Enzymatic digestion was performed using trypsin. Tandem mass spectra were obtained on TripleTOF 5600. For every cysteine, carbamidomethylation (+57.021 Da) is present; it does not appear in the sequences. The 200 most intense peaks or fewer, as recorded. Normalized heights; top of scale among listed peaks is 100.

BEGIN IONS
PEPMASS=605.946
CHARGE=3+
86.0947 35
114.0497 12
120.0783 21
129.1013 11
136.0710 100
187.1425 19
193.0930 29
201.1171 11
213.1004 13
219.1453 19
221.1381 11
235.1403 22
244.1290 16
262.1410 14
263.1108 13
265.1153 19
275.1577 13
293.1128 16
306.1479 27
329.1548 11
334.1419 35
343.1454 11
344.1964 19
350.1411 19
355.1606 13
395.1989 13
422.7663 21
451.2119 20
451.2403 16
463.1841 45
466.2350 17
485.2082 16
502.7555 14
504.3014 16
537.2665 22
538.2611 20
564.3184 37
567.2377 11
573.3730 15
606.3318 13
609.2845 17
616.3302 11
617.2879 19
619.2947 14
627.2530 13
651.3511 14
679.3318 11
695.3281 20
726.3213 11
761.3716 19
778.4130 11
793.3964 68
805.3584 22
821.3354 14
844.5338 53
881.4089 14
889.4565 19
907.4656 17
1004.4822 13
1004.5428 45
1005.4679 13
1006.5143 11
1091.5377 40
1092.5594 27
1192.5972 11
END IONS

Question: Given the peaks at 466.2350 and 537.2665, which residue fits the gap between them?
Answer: The gap is 71.0315, which matches alanine (A), residue mass 71.0371.

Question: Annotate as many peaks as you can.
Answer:
262.1410  y2
466.2350  y4
537.2665  y5
778.4130  y7
907.4656  y8
502.7555  y9^2
1091.5377  y10
334.1419  b3
463.1841  b4
129.1013  y1-H2O
244.1290  y2-H2O
761.3716  y7-NH3
889.4565  y8-H2O
306.1479  a3
355.1606  PEQ internal
86.0947  Imm-L/I
120.0783  Imm-F

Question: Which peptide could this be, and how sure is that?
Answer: {"[Acetyl]-AGYEYVSPEQLAGFDK": "99%"}

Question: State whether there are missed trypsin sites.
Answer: There are none.

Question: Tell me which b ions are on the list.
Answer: b3 and b4.